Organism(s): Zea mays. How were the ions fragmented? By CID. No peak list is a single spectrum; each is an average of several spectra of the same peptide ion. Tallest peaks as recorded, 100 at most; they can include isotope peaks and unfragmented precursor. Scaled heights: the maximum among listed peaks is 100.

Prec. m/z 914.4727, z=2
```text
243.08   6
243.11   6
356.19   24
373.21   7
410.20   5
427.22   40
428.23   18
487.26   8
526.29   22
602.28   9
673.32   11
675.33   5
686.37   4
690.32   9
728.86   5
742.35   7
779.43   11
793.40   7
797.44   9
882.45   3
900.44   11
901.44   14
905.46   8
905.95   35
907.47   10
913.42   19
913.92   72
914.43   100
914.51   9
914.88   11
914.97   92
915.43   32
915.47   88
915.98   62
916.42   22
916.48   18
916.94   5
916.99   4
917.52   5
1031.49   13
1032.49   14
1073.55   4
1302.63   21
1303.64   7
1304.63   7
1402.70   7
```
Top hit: NQIAVGTLMNLADNPTR [very strong, 99%]
Formula: C76H130N24O26S
Explained intensity: 33%
Cleavages seen: 10 of 16
Order not fixed by the main ion series: N1-Q2, G6-L8, N10-L11, P15-R17
Peak annotations: b2 243.11; b3 356.19; y3 373.21; b4-NH3 410.20; b4 427.22; b4 M+1 428.23; y4 487.26; b5 526.29; y5 602.28; y6 673.32; b8-H2O 779.43; y15²⁺ 793.40; b8 797.44; y8-H2O 882.45; y8 900.44; prec-H2O²⁺ 905.46; prec-NH3²⁺ 905.95; y9 1031.49; y9 M+1 1032.49; y12 1302.63; y12 M+1 1303.64; y12 M+2 1304.63